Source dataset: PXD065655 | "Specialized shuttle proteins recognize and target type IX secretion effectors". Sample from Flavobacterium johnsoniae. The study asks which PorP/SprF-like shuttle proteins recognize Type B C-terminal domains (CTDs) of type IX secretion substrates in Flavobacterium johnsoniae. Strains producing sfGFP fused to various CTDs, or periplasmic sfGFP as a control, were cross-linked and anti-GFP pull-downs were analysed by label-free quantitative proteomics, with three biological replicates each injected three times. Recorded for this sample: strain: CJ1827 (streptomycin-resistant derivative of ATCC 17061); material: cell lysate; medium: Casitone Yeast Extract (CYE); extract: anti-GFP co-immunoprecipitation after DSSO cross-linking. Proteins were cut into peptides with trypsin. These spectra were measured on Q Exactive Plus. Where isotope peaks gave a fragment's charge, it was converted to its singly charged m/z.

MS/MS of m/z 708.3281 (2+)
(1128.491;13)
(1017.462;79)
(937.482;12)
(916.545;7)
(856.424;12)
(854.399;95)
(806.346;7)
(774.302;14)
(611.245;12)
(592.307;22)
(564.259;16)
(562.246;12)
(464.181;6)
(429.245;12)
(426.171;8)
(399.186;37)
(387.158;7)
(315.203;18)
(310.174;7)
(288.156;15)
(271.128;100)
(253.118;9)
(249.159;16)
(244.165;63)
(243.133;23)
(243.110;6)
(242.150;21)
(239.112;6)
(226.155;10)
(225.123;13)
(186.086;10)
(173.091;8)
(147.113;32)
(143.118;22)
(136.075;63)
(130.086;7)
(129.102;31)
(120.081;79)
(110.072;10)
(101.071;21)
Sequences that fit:
- (fo)-EIQYFDYNAPK (confidence 90%)
Molecular formula: C66H90N14O21
Calculated mass: 1414.6405 Da
Precursor mass error: +0.8 ppm
Bonds covered: 8 of 10
Precursor neutral mass: 1414.642 Da
Order not fixed by the main ion series: E1-I2, F5-D6
Assignments:
- b2, 271.128
- y7, 854.399
- y8, 1017.462
- immonium F, 120.081
- y2, 244.165
- immonium Y, 136.075
- b3, 399.186
- y1, 147.113
- y1-H2O, 129.102
- a2, 243.133
- y5, 592.307
- immonium Q, 101.071
- int. IQ, 242.150
- y3, 315.203
- y9-H2O^2, 564.259
- y9-NH3, 1128.491
- b4, 562.246
- y4, 429.245
- int. NA, 186.086
- y2-H2O, 226.155
- b2-H2O, 253.118
- y1-NH3, 130.086